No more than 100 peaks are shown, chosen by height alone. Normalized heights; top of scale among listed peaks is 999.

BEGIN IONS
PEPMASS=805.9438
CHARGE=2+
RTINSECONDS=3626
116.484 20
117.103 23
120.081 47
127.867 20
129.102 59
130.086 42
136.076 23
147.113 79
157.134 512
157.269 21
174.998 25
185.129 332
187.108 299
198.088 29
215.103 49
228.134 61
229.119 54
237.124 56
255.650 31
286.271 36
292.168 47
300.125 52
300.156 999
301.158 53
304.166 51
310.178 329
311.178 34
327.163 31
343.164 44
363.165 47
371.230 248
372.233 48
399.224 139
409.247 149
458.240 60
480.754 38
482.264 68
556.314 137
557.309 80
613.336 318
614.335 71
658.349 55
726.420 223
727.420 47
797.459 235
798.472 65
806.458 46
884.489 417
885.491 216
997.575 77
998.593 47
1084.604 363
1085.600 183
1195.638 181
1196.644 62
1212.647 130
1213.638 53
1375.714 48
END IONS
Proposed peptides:
1. ALDVQSLSALGFVYK (very strong)
Molecular formula: C75H119N17O22; Calculated monoisotopic mass: 1609.8716 Da; Matched intensity: 85%; Bond coverage: 13 of 14; Taxon: Homo sapiens; Precursor neutral mass: 1609.873 Da; Residues the ladder does not order: A1-L2
Fragment assignments: 120.081 (immonium F); 129.102 (y1-H2O); 130.086 (y1-NH3); 136.076 (immonium Y); 147.113 (y1); 157.134 (a2); 185.129 (b2); 187.108 (int(DV-CO)); 215.103 (int(DV)); 228.134 (int(VQ)); 229.119 (int(LD)); 292.168 (y2-H2O); 300.156 (b3); 301.158 (b3 iso1); 304.166 (int(GFV)); 310.178 (y2); 343.164 (int(DVQ)); 371.230 (a4); 372.233 (a4 iso1); 399.224 (b4); 409.247 (y3); 556.314 (y4); 613.336 (y5); 614.335 (y5 iso1); 726.420 (y6); 727.420 (y6 iso1); 797.459 (y7); 884.489 (y8); 885.491 (y8 iso1); 997.575 (y9); 1084.604 (y10); 1085.600 (y10 iso1); 1195.638 (y11-NH3); 1196.644 (y11-NH3 iso1)

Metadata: Source species: Homo sapiens. Method used for fragmentation: HCD.